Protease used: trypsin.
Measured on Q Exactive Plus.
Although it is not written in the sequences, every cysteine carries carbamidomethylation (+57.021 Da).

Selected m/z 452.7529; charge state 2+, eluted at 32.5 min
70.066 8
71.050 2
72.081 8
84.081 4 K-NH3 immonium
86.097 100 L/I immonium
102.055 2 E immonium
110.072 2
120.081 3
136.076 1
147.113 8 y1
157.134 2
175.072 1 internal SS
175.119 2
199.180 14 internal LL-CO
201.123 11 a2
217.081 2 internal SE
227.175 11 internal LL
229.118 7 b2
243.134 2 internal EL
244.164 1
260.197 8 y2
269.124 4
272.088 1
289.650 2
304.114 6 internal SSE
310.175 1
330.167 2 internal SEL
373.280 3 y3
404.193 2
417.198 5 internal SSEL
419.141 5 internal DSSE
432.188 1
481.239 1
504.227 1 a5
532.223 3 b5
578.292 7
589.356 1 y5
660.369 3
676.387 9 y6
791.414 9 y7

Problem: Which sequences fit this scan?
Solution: LDSSELLK, very high